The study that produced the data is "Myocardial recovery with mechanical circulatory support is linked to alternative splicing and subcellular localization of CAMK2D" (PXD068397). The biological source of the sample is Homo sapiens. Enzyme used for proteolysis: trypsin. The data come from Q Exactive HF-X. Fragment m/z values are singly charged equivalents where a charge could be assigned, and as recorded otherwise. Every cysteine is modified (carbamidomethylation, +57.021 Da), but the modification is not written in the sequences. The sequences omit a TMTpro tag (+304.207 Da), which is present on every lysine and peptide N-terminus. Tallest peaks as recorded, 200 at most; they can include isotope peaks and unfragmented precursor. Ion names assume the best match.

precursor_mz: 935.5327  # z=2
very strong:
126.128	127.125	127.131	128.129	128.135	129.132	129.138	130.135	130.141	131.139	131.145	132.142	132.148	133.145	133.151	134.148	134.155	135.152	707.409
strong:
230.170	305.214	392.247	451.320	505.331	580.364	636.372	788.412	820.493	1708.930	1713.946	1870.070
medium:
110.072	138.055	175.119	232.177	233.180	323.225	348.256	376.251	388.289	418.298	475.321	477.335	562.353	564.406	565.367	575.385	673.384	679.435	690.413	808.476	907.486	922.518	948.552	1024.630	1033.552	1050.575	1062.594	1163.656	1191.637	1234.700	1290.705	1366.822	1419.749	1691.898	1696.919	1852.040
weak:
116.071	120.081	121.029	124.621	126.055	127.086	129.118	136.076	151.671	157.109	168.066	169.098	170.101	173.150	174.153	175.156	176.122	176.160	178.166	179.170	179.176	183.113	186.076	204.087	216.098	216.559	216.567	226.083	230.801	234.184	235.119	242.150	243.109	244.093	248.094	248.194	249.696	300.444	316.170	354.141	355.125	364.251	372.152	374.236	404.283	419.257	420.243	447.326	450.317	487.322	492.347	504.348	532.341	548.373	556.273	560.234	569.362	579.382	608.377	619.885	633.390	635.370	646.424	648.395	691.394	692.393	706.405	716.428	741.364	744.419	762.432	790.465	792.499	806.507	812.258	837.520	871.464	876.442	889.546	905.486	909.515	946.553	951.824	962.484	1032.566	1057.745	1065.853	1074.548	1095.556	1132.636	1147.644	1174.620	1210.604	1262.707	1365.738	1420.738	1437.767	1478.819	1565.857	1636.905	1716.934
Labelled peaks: 451.320 = y1 +K, 580.364 = y2 +E, 679.435 = y3 +V, 808.476 = y4 +E, 922.518 = y5 +N, 1050.575 = y6 +Q, 1163.656 = y7 +I, 1234.700 = y8 +A, 1365.738 = y9 +M, 1478.819 = y10 +I, 392.247 = b1 +S, 505.331 = b2 +I, 636.372 = b3 +M, 707.409 = b4 +A, 820.493 = b5 +I, 948.552 = b6 +Q, 1062.594 = b7 +N, 1191.637 = b8 +E, 1290.705 = b9 +V, 1419.749 = b10 +E, 562.353 = y2-H2O, 790.465 = y4-H2O, 905.486 = y5-NH3, 1032.566 = y6-H2O, 1033.552 = y6-NH3, 487.322 = b2-H2O, 1174.620 = b8-NH3, 364.251 = a1, 477.335 = a2, 608.377 = a3, 792.499 = a5, 1262.707 = a9, 1870.070 = prec, 216.098 = int NE-CO, 226.083 = int NE-H2O, 242.150 = int IQ, 243.109 = int QN, 244.093 = int NE, 316.170 = int IMA, 354.141 = int QNE-H2O, 372.152 = int QNE, 305.214 = cleaved tag, 126.128 = reporter, 127.125 = reporter, 127.131 = reporter, 128.129 = reporter, 128.135 = reporter, 129.132 = reporter, 129.138 = reporter, 130.135 = reporter, 130.141 = reporter, 131.139 = reporter, 131.145 = reporter, 132.142 = reporter, 132.148 = reporter, 133.145 = reporter, 133.151 = reporter, 134.148 = reporter, 134.155 = reporter, 135.152 = reporter
Likeliest peptide: SIMAIQNEVEK (confidence 0.99)
Modifications: only the fixed ones | Elemental formula: C69[13C]14H142N16[15N]4O25S | Calculated monoisotopic mass: 1869.0527 Da | Mass error: -1.0 ppm | Matched intensity: 84% | Bonds covered: 10 of 10 | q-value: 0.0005 | Protein match: Alpha-actinin-2 (ACTN2, P35609) | Organism: Homo sapiens | Precursor neutral mass: 1869.051 Da | Peptide ends: one end was not made by the enzyme